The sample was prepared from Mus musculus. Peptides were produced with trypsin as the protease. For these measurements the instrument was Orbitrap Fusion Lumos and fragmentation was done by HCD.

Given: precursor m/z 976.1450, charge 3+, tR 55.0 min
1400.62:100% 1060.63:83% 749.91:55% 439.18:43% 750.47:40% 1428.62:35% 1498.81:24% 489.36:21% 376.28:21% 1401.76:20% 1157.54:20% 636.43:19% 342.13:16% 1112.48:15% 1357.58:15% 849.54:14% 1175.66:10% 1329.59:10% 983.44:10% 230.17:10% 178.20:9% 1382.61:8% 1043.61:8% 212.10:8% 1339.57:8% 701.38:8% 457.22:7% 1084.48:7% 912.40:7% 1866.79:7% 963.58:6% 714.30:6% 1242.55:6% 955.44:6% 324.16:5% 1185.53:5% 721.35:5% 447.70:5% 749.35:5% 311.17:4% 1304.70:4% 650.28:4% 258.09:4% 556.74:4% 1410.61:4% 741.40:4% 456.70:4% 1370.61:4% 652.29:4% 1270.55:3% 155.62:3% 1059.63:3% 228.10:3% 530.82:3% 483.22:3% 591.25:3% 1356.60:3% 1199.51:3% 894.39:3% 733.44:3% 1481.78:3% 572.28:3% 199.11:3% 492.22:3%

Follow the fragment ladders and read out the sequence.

A neutral mass of 2925.413 Da follows from the precursor at m/z 976.1450 with charge 3+.

From a start of water plus a proton (19.018), the y ions read from the C-terminal end:
y1 376.28: +357.26 = K(+229.16)
y2 489.36: +113.08 = L/I
y3 636.43: +147.07 = F
y4 750.47: +114.04 = N
y5 849.54: +99.07 = V
y6 963.58: +114.04 = N
y7 1060.63: +97.05 = P
y8 1175.66: +115.03 = D
y9 1304.70: +129.04 = E
y10 1401.76: +97.06 = P
y11 1498.81: +97.05 = P
From: last y ion; to: whole peptide (MH+); difference: 1427.61 = a stretch of undetermined residues

b series, N-terminal residue first, counted from a proton (1.007):
b ion 457.22: +456.21 = a stretch of undetermined residues
b ion 714.30: +257.08 = maybe C(+57.02) + P; order not shown
b ion 912.40: +198.10 = maybe P + T; order not shown
b ion 983.44: +71.04 = A
b ion 1112.48: +129.04 = E
b ion 1199.51: +87.03 = S
b ion 1270.55: +71.04 = A
b ion 1357.58: +87.03 = S
b ion 1428.62: +71.04 = A
b ion 1866.79: +438.17 = a stretch of undetermined residues

Result: <gap 456.21><gap 257.08><gap 198.10>AESASAPPEDPNVNFLK(tmt), incomplete where a mass is shown. L is written for L/I.

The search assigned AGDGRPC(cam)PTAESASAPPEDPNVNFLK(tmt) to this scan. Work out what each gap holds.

AGDGR weighs 456.208, for the gap of 456.21.
PC(cam) weighs 257.083, for the gap of 257.08.
PT weighs 198.100, for the gap of 198.10.
Its calculated mass is 2925.413 Da, and the precursor gives 2925.413.

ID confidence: 0.99
Assignments:
| m/z | ion |
|---|---|
| 199.11 | internal PT |
| 212.10 | internal PN |
| 230.17 | intact tag |
| 258.09 | internal PC(cam) |
| 311.17 | internal PNV |
| 324.16 | internal PPE |
| 342.13 | internal PED |
| 376.28 | y1 |
| 439.18 | internal PPED |
| 447.70 | b9-H2O++ |
| 456.70 | b9++ |
| 457.22 | b5 |
| 483.22 | b10-H2O++ |
| 489.36 | y2 |
| 492.22 | b10++ |
| 530.82 | y7++ |
| 556.74 | b11++ |
| 572.28 | internal PNVNF |
| 591.25 | b12-H2O++ |
| 636.43 | y3 |
| 650.28 | internal PPEDPN |
| 652.29 | internal PEDPNV |
| 701.38 | y10++ |
| 714.30 | b7 |
| 733.44 | y4-NH3 |
| 741.40 | y11-NH3++ |
| 749.91 | y11++ |
| 750.47 | y4 |
| 849.54 | y5 |
| 894.39 | b9-H2O |
| 912.40 | b9 |
| 955.44 | a10 |
| 963.58 | y6 |
| 983.44 | b10 |
| 1043.61 | y7-NH3 |
| 1060.63 | y7 |
| 1084.48 | a11 |
| 1112.48 | b11 |
| 1175.66 | y8 |
| 1199.51 | b12 |
| 1242.55 | a13 |
| 1270.55 | b13 |
| 1304.70 | y9 |
| 1329.59 | a14 |
| 1339.57 | b14-H2O |
| 1357.58 | b14 |
| 1400.62 | a15 |
| 1401.76 | y10 |
| 1410.61 | b15-H2O |
| 1428.62 | b15 |
| 1481.78 | y11-NH3 |
| 1498.81 | y11 |
| 1866.79 | b19 |